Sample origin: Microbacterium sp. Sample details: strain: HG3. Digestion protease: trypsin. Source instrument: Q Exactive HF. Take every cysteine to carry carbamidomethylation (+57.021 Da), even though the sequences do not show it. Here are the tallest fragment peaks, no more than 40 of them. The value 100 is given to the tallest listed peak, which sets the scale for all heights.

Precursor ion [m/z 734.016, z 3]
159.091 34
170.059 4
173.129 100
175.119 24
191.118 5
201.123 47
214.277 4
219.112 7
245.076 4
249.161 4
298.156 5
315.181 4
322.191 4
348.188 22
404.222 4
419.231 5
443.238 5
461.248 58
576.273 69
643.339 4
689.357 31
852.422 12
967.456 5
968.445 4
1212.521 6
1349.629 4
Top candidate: SLFAWKQQDEDYIDGSAAR, probability 99%
Calculated mass: 2199.0233 Da | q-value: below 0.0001 | Precursor neutral mass: 2199.026 Da | Order taken from the database: S1-L2, W5-E10, S16-A18
Assignments:
a2 173.13
y6 576.27
y5 461.25
b2 201.12
immonium W 159.09
y7 689.36
y1 175.12
b3 348.19
y8 852.42
FA internal 219.11
y5-H2O 443.24
y9 967.46
FA-CO internal 191.12
b4 419.23
y4 404.22
WK internal 315.18
DE internal 245.08